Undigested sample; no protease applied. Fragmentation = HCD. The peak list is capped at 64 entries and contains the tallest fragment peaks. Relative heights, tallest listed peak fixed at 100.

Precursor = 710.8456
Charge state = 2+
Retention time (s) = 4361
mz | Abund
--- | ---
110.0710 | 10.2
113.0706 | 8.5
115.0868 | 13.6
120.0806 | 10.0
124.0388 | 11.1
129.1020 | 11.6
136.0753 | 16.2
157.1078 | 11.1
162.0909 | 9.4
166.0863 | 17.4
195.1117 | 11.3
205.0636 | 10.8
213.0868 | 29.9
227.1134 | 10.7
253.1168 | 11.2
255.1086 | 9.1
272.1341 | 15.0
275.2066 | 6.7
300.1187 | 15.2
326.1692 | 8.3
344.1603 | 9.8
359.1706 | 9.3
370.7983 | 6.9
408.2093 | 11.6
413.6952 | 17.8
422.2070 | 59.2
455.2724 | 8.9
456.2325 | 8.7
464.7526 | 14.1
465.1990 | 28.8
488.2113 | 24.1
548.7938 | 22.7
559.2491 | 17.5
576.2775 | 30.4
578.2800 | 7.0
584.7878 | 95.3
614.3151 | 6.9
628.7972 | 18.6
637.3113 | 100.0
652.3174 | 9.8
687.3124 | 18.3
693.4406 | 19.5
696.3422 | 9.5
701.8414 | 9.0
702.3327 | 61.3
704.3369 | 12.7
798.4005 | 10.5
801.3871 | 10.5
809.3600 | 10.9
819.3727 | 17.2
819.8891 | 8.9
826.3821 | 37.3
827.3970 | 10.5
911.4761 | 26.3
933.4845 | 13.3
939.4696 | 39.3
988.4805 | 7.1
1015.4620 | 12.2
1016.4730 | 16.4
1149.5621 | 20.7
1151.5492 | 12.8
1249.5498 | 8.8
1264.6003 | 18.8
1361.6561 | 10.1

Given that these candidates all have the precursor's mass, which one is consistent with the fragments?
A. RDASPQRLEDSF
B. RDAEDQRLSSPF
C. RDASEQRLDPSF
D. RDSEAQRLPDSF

Chosen: D (RDSEAQRLPDSF).

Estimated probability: 0.99
Fragment assignments: 584.7878 (b10++) | 702.3327 (precursor-NH3++) | 422.2070 (b7++) | 939.4696 (b8-NH3+) | 826.3821 (b7-NH3+) | 576.2775 (b10-NH3++) | 213.0868 (PD internal) | 465.1990 (y4+) | 488.2113 (b4+) | 1149.5621 (y10+) | 1264.6003 (y11+) | 687.3124 (b6+) | 413.6952 (b7-NH3++) | 559.2491 (b5+) | 166.0863 (y1+) | 300.1187 (PDS internal) | 272.1341 (b2+) | 933.4845 (y8+) | 1151.5492 (b10-NH3+) | 253.1168 (y2+) | 120.0806 (Imm-F) | 344.1603 (b6++) | 359.1706 (b3+) | 255.1086 (b2-NH3+) | 701.8414 (precursor-H2O++) | 326.1692 (LPD internal) | 578.2800 (y5+)